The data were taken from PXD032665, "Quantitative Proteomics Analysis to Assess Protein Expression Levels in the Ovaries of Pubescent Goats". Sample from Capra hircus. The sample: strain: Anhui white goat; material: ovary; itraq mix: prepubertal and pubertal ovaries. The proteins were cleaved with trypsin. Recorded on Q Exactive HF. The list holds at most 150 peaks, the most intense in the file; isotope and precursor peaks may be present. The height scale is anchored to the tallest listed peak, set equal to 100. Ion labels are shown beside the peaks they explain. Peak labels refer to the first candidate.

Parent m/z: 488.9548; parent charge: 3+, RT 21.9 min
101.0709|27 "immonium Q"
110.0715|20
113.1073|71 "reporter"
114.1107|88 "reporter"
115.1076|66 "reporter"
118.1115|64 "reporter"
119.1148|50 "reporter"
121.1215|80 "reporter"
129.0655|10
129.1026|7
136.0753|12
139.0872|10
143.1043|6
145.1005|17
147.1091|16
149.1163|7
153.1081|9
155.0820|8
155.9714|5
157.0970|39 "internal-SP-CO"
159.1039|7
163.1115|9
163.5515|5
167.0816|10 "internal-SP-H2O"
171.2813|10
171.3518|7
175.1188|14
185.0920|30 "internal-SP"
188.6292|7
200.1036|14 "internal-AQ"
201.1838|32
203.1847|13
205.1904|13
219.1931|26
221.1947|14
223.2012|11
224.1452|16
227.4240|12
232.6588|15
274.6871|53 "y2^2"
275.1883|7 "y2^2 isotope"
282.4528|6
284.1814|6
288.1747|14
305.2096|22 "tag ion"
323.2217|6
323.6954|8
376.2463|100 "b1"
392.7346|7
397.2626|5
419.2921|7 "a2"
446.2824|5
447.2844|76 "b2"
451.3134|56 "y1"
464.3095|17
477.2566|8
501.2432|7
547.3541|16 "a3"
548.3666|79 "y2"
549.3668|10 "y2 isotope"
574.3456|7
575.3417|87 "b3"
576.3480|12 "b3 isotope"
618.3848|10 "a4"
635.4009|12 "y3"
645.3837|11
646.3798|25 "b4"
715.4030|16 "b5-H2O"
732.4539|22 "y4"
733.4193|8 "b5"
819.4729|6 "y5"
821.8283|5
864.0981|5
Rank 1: (+304.21)-AAQASPSPK(+304.21)
Posterior probability: 99%
Mods: an iTRAQ 8-plex tag on the N-terminus and an iTRAQ 8-plex tag on K9 | Precursor error: -9.0 ppm | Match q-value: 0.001 | Taxon: Capra hircus | Precursor neutral mass: 1463.843 Da